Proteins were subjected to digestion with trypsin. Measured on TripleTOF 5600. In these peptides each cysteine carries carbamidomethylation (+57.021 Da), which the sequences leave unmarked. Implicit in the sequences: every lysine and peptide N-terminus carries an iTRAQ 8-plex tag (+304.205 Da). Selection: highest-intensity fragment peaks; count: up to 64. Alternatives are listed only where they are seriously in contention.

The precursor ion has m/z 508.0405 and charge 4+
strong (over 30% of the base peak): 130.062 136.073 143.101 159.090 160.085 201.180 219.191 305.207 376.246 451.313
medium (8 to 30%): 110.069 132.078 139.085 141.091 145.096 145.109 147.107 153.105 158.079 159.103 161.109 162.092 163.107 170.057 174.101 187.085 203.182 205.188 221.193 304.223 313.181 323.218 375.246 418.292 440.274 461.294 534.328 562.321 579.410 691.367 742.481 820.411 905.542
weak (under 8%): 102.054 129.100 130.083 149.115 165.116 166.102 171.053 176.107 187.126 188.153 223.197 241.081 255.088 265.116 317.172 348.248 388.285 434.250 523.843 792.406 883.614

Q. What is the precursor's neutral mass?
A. The neutral mass is 2028.133 Da, from (m/z − 1.00728) × 4.

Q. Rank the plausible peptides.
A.
1) AWEEYYKK (99%)

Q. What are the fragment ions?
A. 451.313: y_1 | 883.614: y_2 | 523.843: y_3 2+ | 376.246: b_1 | 562.321: b_2 | 691.367: b_3 | 820.411: b_4 | 348.248: a_1 | 534.328: a_2 | 102.054: immonium E | 136.073: immonium Y | 159.090: immonium W

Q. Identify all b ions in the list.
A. b1, b2, b3 and b4.

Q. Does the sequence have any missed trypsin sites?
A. The missed-cleavage count is 1, with no cut after K7.

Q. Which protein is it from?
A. Far upstream element-binding protein 1 (Fubp1, Q91WJ8), residues 581 to 588; it is shared, with other genes numbering 1.

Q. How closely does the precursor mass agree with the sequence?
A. From the calculated m/z, 508.0435, an error of -5.9 ppm follows.